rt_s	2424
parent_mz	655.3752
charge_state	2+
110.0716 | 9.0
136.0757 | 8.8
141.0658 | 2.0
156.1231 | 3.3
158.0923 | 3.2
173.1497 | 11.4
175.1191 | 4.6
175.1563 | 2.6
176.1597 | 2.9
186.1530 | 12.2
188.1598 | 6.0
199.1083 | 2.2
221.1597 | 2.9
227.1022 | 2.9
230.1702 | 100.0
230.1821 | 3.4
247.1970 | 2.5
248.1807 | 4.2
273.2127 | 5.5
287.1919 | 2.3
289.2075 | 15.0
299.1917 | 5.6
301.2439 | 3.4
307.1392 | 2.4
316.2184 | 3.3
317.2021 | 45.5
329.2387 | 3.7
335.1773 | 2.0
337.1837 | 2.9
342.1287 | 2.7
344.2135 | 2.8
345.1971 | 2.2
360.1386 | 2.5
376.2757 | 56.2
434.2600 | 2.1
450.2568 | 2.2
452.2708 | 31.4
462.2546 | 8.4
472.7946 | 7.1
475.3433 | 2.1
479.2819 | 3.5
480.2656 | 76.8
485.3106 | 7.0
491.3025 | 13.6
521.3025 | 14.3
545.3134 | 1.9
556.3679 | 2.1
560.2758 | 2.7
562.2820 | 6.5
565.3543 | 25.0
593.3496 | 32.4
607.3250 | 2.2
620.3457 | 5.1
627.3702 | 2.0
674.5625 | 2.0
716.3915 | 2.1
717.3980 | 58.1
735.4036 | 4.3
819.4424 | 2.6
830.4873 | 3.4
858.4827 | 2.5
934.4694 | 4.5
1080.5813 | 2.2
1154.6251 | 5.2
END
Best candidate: [TMT6plex]-SYIPEDK[TMT6plex], 0.99
PTMs: a TMT 6/10/11-plex tag on the N-terminus and a TMT 6/10/11-plex tag on K7
Calculated mass: 1308.7331 Da
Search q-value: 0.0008
From protein: Phenylcoumaran benzylic ether reductase Betv6 (KIW84_050533, A0A9D5ACK1)
Precursor neutral mass: 1308.736 Da
Residues whose order the peaks leave open: none
Annotated peaks: immonium Y at 136.0757; internal PE-CO at 199.1083; internal PE at 227.1022; whole tag at 230.1702; a1 at 289.2075; b1 at 317.2021; internal PED at 342.1287; y1 at 376.2757; a2 at 452.2708; b2-H2O at 462.2546; b2 at 480.2656; y2 at 491.3025; a3 at 565.3543; b3 at 593.3496; y3 at 620.3457; y4 at 717.3980; b5 at 819.4424; y5 at 830.4873; b6 at 934.4694

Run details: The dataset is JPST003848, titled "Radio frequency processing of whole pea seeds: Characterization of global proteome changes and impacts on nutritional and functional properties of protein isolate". The specimen is from Lathyrus oleraceus subsp. oleraceus. Recorded for this sample: material: seed protein isolate. The protease here was trypsin. Fragmentation by HCD; spectra measured on Q Exactive.